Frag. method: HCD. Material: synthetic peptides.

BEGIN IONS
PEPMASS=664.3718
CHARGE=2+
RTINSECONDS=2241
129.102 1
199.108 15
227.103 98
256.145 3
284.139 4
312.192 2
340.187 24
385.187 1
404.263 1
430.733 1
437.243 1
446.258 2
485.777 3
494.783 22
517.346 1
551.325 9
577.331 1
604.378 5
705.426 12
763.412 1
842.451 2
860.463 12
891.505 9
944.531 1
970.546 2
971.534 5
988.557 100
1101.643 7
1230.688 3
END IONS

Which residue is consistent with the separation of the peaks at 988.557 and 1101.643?
The residue matching the gap of 113.086 is leucine or isoleucine (L/I), residue mass 113.084.

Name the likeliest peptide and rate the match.
1) PEIPWTSLTRK (99%)

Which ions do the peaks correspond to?
y1-18 129.102
a2 199.108
b2 227.103
int PW-28 256.145
int PW 284.139
a3 312.192
b3 340.187
int PWT 385.187
y3 404.263
b4 437.243
y7^2+ 446.258
y8-18^2+ 485.777
y8^2+ 494.783
y4 517.346
y9^2+ 551.325
y5 604.378
y6 705.426
y7 891.505
y8-18 970.546
y8-17 971.534
y8 988.557
y9 1101.643
y10 1230.688